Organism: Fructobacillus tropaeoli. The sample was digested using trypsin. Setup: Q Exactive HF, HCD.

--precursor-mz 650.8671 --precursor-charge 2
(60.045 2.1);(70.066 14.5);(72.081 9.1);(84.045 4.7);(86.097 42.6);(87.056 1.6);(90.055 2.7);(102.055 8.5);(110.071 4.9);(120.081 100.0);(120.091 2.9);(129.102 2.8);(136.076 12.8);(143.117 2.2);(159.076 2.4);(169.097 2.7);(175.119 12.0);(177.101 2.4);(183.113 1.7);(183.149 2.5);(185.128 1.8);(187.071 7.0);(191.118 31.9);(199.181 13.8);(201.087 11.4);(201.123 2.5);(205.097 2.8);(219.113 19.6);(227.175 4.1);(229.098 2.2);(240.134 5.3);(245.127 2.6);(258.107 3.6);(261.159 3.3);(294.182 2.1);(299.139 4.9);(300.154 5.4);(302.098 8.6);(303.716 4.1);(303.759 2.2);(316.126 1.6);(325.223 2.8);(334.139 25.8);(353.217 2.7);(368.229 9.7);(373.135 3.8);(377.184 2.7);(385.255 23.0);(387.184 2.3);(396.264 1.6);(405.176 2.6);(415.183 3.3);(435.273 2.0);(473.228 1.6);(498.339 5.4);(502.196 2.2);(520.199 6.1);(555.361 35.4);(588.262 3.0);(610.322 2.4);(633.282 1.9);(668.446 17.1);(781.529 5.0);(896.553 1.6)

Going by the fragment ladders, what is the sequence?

The precursor ion (m/z 650.8671, charge 2+) has a neutral mass of 1299.720 Da.

Here is the y series, read from the C-terminus and starting from water plus a proton (19.018):
y1 175.119: +156.101 = R
y3 385.255: +210.136 = a gap consistent with L/I + P
y4 498.339: +113.084 = L/I
y5 555.361: +57.022 = G
y6 668.446: +113.085 = L/I
y7 781.529: +113.083 = L/I
y8 896.553: +115.024 = D
MH+ exceeds the last y ion by 404.17, corresponding to a gap, left open

With a proton (1.007) as the starting point, the b ladder from the N-terminus reads:
b2 219.113: +218.106 = a gap consistent with A + F
b3 334.139: +115.026 = D
b4 405.176: +71.037 = A
b5 520.199: +115.023 = D
b6 633.282: +113.083 = L/I

Partial sequence: [218.106]DADLLGL[210.136]R. L stands for leucine or isoleucine, which have the same mass.

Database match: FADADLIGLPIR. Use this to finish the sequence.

Gap 218.106 -> FA (218.106)
Gap 210.136 -> PI (210.137)
Peptide mass: 1299.719 Da (calculated).

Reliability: 0.99
Fragment assignments: 120.08: imm. F | 86.10: imm. L/I | 555.36: y5 | 191.12: a2 | 334.14: b3 | 385.26: y3 | 219.11: b2 | 668.45: y6 | 70.07: imm. P | 199.18: internal LI-CO | 175.12: y1 | 368.23: y3-NH3 | 302.10: internal DAD | 187.07: internal AD | 520.20: b5 | 498.34: y4 | 300.15: internal ADL | 781.53: y7 | 227.18: internal LI | 373.14: internal ADAD | 258.11: internal ADA | 415.18: internal DADL | 377.18: a4 | 405.18: b4 | 159.08: internal AD-CO | 502.20: b5-H2O | 633.28: b6 | 316.13: b3-H2O | 896.55: y8